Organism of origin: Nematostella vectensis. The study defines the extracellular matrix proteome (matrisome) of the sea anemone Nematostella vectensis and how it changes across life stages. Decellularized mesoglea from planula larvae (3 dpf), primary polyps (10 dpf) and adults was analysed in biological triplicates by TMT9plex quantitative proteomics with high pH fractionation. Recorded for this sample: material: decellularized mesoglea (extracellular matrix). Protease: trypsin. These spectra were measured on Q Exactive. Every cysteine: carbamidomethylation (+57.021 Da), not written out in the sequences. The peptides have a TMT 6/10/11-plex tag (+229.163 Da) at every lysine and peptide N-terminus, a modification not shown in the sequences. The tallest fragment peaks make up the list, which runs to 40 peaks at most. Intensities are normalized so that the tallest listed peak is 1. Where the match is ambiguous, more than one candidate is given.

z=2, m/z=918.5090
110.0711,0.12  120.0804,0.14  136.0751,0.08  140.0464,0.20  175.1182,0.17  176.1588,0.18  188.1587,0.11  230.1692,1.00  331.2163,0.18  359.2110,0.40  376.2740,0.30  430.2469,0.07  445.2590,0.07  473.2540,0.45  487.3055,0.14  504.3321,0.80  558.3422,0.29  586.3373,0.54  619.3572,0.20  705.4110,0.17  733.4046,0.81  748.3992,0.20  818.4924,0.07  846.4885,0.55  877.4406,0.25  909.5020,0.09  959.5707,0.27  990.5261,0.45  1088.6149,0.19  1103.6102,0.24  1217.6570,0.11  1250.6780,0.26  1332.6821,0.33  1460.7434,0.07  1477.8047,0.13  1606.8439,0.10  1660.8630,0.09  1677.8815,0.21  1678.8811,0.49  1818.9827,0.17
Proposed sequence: ENLFILEEDQK (secure, 99%)
Molecular formula: C77[13C]8H136N16[15N]2O26
Theoretical neutral mass: 1835.0082 Da
Explained intensity: 81%
Protein match: Formimidoyltransferase-cyclodeaminase (NEMVEDRAFT_v1g162049, A7RRV9)
Protein positions: 321-331
Order not shown by the fragments: none
Explained peaks: y1+ at 376.2740 | y2+ at 504.3321 | y3+ at 619.3572 | y4+ at 748.3992 | y5+ at 877.4406 | y6+ at 990.5261 | y7+ at 1103.6102 | y8+ at 1250.6780 | y10+ at 1477.8047 | b1+ at 359.2110 | b2+ at 473.2540 | b3+ at 586.3373 | b4+ at 733.4046 | b5+ at 846.4885 | b6+ at 959.5707 | b7+ at 1088.6149 | b8+ at 1217.6570 | b9+ at 1332.6821 | b10+ at 1460.7434 | y2-NH3+ at 487.3055 | a1+ at 331.2163 | a2+ at 445.2590 | a3+ at 558.3422 | a4+ at 705.4110 | a5+ at 818.4924 | precursor-H2O++ at 909.5020 | immonium F at 120.0804 | intact tag at 230.1692